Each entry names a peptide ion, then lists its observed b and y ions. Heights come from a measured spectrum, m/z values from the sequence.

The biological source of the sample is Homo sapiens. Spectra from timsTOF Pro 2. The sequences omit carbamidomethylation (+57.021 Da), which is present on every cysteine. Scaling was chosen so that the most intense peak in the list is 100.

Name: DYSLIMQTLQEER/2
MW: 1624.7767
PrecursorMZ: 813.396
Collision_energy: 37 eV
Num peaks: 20
279.098 13 b2+
304.162 20 y2+
366.130 26 b3+
433.204 33 y3+
479.214 23 b4+
561.263 53 y4+
592.298 38 b5+
674.347 19 y5+
723.338 3 b6+
775.394 46 y6+
851.397 13 b7+
903.453 31 y7+
952.444 28 b8+
1034.494 100 y8+
1065.529 17 b9+
1147.578 28 y9+
1193.587 3 b10+
1260.662 3 y10+
1347.694 12 y11+
1451.672 11 b12+

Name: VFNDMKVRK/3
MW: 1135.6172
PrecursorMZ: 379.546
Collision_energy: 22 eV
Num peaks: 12
247.144 11 b2+
303.214 12 y2+
331.213 32 y5++
402.282 12 y3+
445.747 14 y7++
476.214 11 b4+
519.282 100 y8++
530.377 16 y4+
661.418 14 y5+
735.349 9 b6+
776.445 32 y6+
890.488 8 y7+

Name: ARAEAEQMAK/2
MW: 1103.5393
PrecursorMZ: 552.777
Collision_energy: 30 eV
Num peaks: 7
477.249 87 y4+
499.262 85 b5+
628.305 38 b6+
756.363 79 b7+
806.371 28 y7+
877.408 12 y8+
958.441 100 b9+

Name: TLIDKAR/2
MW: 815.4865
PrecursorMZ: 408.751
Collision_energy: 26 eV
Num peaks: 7
246.156 8 y2+
374.251 49 y3+
443.250 8 b4+
489.278 62 y4+
602.362 100 y5+
642.382 6 b6+
715.446 10 y6+

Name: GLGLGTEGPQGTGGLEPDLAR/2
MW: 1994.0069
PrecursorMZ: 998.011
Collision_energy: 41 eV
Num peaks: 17
341.218 34 b4+
474.267 62 y4+
499.287 21 b6+
571.320 100 y5+
628.330 62 b7+
685.352 25 b8+
700.362 77 y6+
813.446 60 y7+
910.463 25 b10+
927.489 40 y9+
967.484 53 b11+
1028.537 54 y10+
1068.532 43 b12+
1085.559 66 y11+
1310.670 25 y13+
1367.691 35 y14+
1424.702 37 b16+

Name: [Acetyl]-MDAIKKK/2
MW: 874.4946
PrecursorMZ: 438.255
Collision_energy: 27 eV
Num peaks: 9
275.208 6 y2+
289.085 12 b2+
360.122 19 b3+
403.303 30 y3+
473.206 6 b4+
516.387 10 y4+
587.424 23 y5+
702.451 100 y6+
729.396 15 b6+

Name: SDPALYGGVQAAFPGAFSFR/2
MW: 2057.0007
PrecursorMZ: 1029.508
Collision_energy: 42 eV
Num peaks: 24
322.187 14 y2+
371.156 36 b4+
409.219 40 y3+
484.240 10 b5+
556.288 29 y4+
647.304 45 b6+
684.346 11 y6+
704.325 83 b7+
761.346 26 b8+
781.399 100 y7+
860.415 26 b9+
928.468 76 y8+
988.473 54 b10+
999.505 22 y9+
1059.510 27 b11+
1070.542 37 y10+
1130.548 12 b12+
1198.600 29 y11+
1277.616 5 b13+
1297.669 12 y12+
1354.690 21 y13+
1411.712 27 y14+
1502.727 20 b16+
1574.775 17 y15+

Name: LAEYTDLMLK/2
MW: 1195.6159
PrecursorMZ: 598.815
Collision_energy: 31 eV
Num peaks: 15
260.197 12 y2+
314.171 46 b3+
391.237 20 y3+
477.234 5 b4+
504.321 19 y4+
578.282 12 b5+
619.348 42 y5+
693.309 18 b6+
720.396 100 y6+
806.393 11 b7+
883.459 87 y7+
937.434 8 b8+
1012.502 98 y8+
1050.518 9 b9+
1083.539 61 y9+

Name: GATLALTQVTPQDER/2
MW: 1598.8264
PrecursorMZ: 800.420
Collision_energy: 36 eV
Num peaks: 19
230.114 29 b3+
304.162 39 y2+
343.198 26 b4+
414.235 23 b5+
419.188 24 y3+
527.319 25 b6+
628.366 57 b7+
644.300 91 y5+
745.348 100 y6+
756.425 37 b8+
844.416 44 y7+
855.493 41 b9+
956.541 32 b10+
972.474 26 y8+
1073.522 29 y9+
1186.606 20 y10+
1257.643 16 y11+
1296.679 8 b13+
1425.722 19 b14+